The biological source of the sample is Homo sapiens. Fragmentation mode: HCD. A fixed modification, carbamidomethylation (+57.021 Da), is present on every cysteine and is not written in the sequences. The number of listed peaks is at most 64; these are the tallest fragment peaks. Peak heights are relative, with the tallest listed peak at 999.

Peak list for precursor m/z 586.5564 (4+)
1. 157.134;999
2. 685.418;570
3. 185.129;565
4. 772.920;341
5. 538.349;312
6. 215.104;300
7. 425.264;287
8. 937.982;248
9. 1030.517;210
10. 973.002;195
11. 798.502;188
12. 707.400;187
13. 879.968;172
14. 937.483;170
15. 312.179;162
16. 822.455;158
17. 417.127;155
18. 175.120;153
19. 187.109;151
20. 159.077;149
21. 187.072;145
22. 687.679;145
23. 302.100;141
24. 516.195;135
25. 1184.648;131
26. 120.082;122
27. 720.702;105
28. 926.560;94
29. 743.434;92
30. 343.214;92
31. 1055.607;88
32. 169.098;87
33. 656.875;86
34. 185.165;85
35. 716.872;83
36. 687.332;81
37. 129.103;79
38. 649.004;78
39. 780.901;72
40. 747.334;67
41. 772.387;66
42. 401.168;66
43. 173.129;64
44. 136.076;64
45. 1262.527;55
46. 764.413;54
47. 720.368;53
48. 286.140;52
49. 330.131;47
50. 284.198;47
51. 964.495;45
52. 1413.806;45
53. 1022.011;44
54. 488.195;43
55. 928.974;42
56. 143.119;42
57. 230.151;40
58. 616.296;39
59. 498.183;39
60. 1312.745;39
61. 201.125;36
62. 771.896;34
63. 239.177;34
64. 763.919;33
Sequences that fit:
1. ALVDADDVMTKEEQIFLLHR - very strong
Mods: none
Formula: C103H167N27O33S
Precursor error: +1.0 ppm
Protein match: Parathyroid hormone/parathyroid hormone-related peptide receptor (PTH1R, Q03431)
Position in protein: 24-43
Observed mass: 2342.196 Da
Stretches of unproven order: A1-L2
Ions assigned:
* 157.134 = a(2)+
* 685.418 = y(5)+
* 185.129 = b(2)+
* 772.920 = y(12)++
* 538.349 = y(4)+
* 215.104 = int. VD
* 425.264 = y(3)+
* 937.982 = y(15)++ isotope
* 1030.517 = y(17)++
* 973.002 = y(16)++
* 798.502 = y(6)+
* 707.400 = y(11)++
* 879.968 = y(14)++
* 937.483 = y(15)++
* 312.179 = y(2)+
* 822.455 = y(13)++
* 417.127 = int. DADD
* 175.120 = y(1)+
* 187.109 = int. VD-CO
* 159.077 = int. DA-CO
* 187.072 = int. DA
* 302.100 = int. DAD
* 1184.648 = y(9)+
* 120.082 = immonium F
* 720.702 = y(18)+++ isotope
* 926.560 = y(7)+
* 343.214 = y(5)++
* 1055.607 = y(8)+
* 656.875 = y(10)++
* 649.004 = y(16)+++
* 401.168 = int. VDAD
* 764.413 = y(12)-NH3++
* 720.368 = y(18)+++
* 286.140 = int. VDA
* 330.131 = int. DDV
* 284.198 = b(3)+
* 964.495 = y(16)-NH3++
* 1022.011 = y(17)-NH3++
* 928.974 = y(15)-NH3++
* 230.151 = int. TK
* 1312.745 = y(10)+
* 763.919 = y(12)-H2O++